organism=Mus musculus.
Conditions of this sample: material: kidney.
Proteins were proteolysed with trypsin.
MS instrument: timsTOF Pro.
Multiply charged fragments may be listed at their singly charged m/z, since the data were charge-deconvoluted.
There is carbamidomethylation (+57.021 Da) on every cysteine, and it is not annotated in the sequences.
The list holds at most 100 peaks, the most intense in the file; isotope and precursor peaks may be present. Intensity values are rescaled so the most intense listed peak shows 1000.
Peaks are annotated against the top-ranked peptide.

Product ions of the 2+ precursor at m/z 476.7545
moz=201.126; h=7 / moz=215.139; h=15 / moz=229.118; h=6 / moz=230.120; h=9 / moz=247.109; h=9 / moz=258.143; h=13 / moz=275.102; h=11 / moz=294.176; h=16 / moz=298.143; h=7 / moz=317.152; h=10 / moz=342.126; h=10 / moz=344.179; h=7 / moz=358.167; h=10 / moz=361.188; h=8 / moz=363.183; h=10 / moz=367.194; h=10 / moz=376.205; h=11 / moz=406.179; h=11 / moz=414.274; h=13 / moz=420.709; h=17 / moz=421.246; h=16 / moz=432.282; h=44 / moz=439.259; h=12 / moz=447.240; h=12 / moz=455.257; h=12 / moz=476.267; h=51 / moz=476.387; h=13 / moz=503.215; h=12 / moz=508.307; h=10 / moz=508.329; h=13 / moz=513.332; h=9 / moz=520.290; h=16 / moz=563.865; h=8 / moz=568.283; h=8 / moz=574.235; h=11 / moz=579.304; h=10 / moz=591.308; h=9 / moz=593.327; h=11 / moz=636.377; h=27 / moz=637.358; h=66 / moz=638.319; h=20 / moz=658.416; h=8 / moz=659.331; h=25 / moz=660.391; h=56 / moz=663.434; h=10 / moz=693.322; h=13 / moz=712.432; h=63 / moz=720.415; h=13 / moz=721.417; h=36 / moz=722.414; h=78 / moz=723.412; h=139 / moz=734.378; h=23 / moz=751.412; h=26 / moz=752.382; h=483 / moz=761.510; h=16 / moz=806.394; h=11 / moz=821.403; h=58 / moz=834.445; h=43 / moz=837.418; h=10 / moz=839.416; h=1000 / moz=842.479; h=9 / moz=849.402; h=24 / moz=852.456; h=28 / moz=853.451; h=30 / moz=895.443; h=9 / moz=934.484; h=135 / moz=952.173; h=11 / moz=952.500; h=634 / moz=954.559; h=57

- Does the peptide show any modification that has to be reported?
  Yep: hydroxyisobutyrylation on K5.

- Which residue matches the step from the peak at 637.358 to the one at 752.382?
  The gap is 115.024, which matches aspartate (D), residue mass 115.027.

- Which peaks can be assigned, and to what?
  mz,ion
508.307,y3
637.358,y4
752.382,y5
839.416,y6
201.126,b2
659.331,b5
806.394,b6
734.378,y5-H2O
821.403,y6-H2O
298.143,b3-H2O
952.500,p
344.179,int EK[+86.0368]

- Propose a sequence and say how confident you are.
  - ISDEK[+86.0368]FK | probable

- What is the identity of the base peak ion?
  The peak at m/z 839.416 belongs to y6, i.e. the last 6 residues (SDEKFK), charge 1+.

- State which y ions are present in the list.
  y3, y4, y5 and y6.